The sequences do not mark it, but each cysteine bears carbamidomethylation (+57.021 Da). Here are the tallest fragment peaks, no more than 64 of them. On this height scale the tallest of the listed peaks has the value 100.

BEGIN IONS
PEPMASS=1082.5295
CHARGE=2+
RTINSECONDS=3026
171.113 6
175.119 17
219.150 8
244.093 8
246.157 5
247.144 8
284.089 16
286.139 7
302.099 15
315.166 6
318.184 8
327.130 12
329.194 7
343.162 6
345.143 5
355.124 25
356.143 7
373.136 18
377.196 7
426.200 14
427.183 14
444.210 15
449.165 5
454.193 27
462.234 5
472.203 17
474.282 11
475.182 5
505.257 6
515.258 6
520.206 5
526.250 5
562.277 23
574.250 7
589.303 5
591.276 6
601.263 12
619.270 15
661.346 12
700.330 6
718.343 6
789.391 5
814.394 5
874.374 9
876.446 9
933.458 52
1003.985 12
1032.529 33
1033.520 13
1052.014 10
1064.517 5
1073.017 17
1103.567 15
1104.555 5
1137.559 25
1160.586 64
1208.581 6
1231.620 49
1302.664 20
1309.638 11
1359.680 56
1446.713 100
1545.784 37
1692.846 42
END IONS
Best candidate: EGDAVFVSGAAGAVGSQVGQMAR, probability 99%
Chemical formula: C90H146N28O32S; Monoisotopic mass: 2163.0379 Da; Precursor error: +3.0 ppm; Bond coverage: 19 of 22; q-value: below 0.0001; From protein: NADP-dependent oxidoreductase (OGH68_10940, A0ABY6I5E0); Protein positions: 149-171; Precursor neutral mass: 2163.044 Da; Residues whose order the peaks leave open: E1-D3, S16-Q17
Peak annotations:
  1446.71 y16
  1160.59 y12
  1359.68 y15
  933.46 y9
  1231.62 y13
  1692.85 y18
  1545.78 y17
  1032.53 y10
  454.19 b5-H2O
  355.12 b4-H2O
  562.28 y5
  1302.66 y14
  373.14 b4
  472.20 b5
  175.12 y1
  284.09 b3-H2O
  1103.57 y11
  619.27 b6
  444.21 a5
  302.10 b3
  661.35 y6
  601.26 b6-H2O
  876.45 y8
  318.18 internal-AVF
  244.09 internal-GDA
  247.14 internal-VF
  219.15 internal-VF-CO
  377.20 y3
  286.14 internal-DAV
  343.16 internal-GDAV
  591.28 a6
  315.17 internal-SQV
  718.34 b7
  700.33 b7-H2O
  171.11 internal-AV
  505.26 y4
  246.16 y2
  345.14 a4

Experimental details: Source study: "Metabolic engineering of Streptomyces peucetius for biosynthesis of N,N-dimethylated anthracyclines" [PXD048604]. The analysed material came from Streptomyces peucetius subsp. caesius. enzyme=trypsin. These are HCD spectra acquired on Q Exactive HF.